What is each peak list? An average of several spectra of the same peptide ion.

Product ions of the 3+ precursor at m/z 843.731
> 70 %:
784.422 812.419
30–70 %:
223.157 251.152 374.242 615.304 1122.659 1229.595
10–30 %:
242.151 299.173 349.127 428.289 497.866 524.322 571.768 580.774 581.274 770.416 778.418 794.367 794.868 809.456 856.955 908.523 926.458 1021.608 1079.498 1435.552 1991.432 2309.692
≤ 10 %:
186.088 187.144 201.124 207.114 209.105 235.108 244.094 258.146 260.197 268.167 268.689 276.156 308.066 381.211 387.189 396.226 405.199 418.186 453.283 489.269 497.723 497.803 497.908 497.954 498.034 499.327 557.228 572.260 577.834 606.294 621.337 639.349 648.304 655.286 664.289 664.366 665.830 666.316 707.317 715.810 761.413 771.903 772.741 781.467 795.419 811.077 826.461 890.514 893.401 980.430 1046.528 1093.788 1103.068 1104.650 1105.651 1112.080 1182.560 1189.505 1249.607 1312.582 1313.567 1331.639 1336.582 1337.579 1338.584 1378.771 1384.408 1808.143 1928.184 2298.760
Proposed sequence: KGGPLADGIVIT[Phospho]PSH[Phospho]NPPEDGGIK (medium, 70%); else KGGPLADGIVITPS[Phospho]H[Phospho]NPPEDGGIK (very low, 30%)
The fragments leave the site open.
Matched peaks, assuming the first: 812.419 y8, 374.242 y4, 908.523 b10, 809.456 b9, 1021.608 b11, 926.458 y9, 524.322 b6, 396.226 b9-H2O^2, 639.349 b7, 489.269 y5, 1105.651 b12-H3PO4 iso1, 244.094 int ADG, 811.077 parent-H3PO4^3, 655.286 y12-H2O^2, 1104.650 b12-H3PO4, 621.337 b7-H2O, 664.289 y12^2, 890.514 b10-H2O, 453.283 b5, 268.167 int GPL, 781.467 a9, 260.197 y2

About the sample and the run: Sample origin: Escherichia coli. Which fragmentation method? HCD.